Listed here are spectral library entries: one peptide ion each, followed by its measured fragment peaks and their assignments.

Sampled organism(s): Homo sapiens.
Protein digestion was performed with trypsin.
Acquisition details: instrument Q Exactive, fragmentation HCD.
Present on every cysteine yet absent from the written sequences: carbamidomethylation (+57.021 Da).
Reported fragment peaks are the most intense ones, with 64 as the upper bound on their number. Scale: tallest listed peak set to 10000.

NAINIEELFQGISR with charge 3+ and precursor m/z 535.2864
112.087(286) "imm. R-NH3"
113.071(257)
120.081(10000) "imm. F"
129.102(1259)
130.064(295)
130.086(284)
136.076(1186)
143.118(347) "internal GI-CO"
147.113(969)
157.133(252) "internal AI-CO"
158.093(1707) "a2"
159.092(921)
165.103(286)
167.055(300)
171.112(253) "internal GI"
173.129(388) "internal IS-CO"
175.119(3123) "y1"
183.113(492) "internal IS-H2O"
185.129(895) "internal AI"
185.166(762)
186.087(1666) "b2"
197.129(458)
199.180(395)
200.140(1630) "internal IN-CO"
201.123(941) "internal IS"
211.107(275)
212.138(407)
228.134(1846) "internal IN"
230.151(1093)
233.166(431)
235.107(393)
237.124(307)
240.136(254) "internal GIS-H2O"
243.134(324) "internal IE"
245.124(422) "y2-NH3"
254.150(384)
258.146(290) "internal GIS"
259.090(278) "internal EE"
260.197(262)
262.152(828) "y2"
271.656(472) "y5-H2O^2"
276.134(282) "internal FQ"
296.196(261)
299.062(1825)
299.172(1464) "b3"
303.177(499)
315.161(262)
323.134(252)
341.217(255) "internal INI"
357.176(375) "internal NIE"
375.232(255) "y3"
413.218(815) "b4"
415.233(321) "y4-NH3"
420.227(276)
432.257(4248) "y4"
486.222(256) "internal NIEE"
526.301(313) "b5"
543.289(1499) "y5-NH3"
560.314(2749) "y5"
572.280(818)
707.382(2559) "y6"
810.445(817)
820.463(342) "y7"
949.505(424) "y8"
Match confidence: 99%

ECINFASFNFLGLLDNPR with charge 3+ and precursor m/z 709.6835
157.134(518)
171.112(534) "internal LG"
175.119(2461) "y1"
183.113(529)
185.128(559)
188.102(507)
201.123(6465) "internal LD-CO"
207.113(814) "internal SF-CO"
216.098(1082)
228.135(935) "internal IN"
229.118(1648) "internal LD"
234.123(1058) "internal NF-CO"
235.107(612) "internal SF"
244.075(641)
244.165(961)
255.145(2008) "y2-NH3"
262.118(2266) "internal NF"
272.071(1622) "b2-H2O"
272.172(2257) "y2"
288.203(956)
290.082(1213) "b2"
301.188(1685)
332.163(1411)
333.157(538) "internal NFA"
343.161(640) "internal LDN"
349.149(530) "internal SFN"
369.188(919) "y3-NH3"
385.154(765) "b3-H2O"
386.214(4363) "y3"
387.270(1028)
432.228(1115)
445.248(470)
484.216(501) "y4-NH3"
486.339(1407)
499.196(590) "b4-H2O"
501.241(2756) "y4"
533.278(1418)
567.256(598)
573.303(604)
599.423(2032)
614.326(3606) "y5"
632.342(1530)
646.267(1392) "b5-H2O"
647.262(538)
703.379(3438)
712.507(1703)
727.406(1549) "y6"
729.397(797)
737.468(983)
784.430(10000) "y7"
802.450(1453)
844.428(1333)
859.577(2023)
873.487(734)
897.516(3025) "y8"
957.502(1212)
974.600(1953)
988.517(1323)
989.505(296)
1044.588(926) "y9"
1059.555(1221)
1075.655(1096)
1172.663(728)
1189.698(1547)
Match confidence: 99%